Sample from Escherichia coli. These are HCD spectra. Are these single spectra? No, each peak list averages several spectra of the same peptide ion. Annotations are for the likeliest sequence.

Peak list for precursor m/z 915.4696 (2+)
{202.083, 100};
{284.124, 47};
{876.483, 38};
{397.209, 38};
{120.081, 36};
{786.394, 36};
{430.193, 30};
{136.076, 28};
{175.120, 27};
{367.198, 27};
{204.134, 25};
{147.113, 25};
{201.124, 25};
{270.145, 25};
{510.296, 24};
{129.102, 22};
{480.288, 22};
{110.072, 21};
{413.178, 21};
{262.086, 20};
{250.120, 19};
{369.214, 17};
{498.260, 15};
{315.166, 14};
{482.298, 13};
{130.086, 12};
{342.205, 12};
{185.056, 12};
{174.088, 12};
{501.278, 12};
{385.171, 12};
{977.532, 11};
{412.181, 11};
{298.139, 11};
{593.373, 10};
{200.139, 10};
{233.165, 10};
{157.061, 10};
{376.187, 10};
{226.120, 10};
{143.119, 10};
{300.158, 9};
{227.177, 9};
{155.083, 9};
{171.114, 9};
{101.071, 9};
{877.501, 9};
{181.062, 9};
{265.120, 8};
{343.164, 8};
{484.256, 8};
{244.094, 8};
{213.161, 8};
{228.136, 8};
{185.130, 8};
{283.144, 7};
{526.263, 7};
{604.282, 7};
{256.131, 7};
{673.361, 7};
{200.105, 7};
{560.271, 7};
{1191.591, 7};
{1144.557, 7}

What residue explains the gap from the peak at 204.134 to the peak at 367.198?
Gap of 163.064 observed, consistent with residue mass 163.063 for tyrosine (Y).

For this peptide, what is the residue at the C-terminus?
K = lysine.

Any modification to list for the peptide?
No, there is none to report.

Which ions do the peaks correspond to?
y1 at 147.113 | y2 at 204.134 | y3 at 367.198 | y8 at 876.483 | y9 at 977.532 | b2 at 202.083 | b3 at 315.166 | b4 at 430.193 | y1-H2O at 129.102 | y1-NH3 at 130.086 | b2-NH3 at 185.056 | b3-NH3 at 298.139 | b4-H2O at 412.181 | a2 at 174.088 | PG internal at 155.083 | NI-CO internal at 200.139 | IL internal at 227.177 | NI internal at 228.136 | TPG internal at 256.131 | YT internal at 265.120 | PGE internal at 284.124 | GEI internal at 300.158 | IDL internal at 342.205 | NID internal at 343.164 | DLF internal at 376.187 | TPGE internal at 385.171 | PGEI internal at 397.209 | PGEIL internal at 510.296 | PGEILY internal at 673.361 | immonium F at 120.081 | immonium Y at 136.076 | y8 M+1 at 877.501

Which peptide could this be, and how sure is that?
SNIDLFYTPGEILYGK, almost certain, 99%

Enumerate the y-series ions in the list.
y1, y2, y3, y8 and y9.

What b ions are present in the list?
b2, b3 and b4.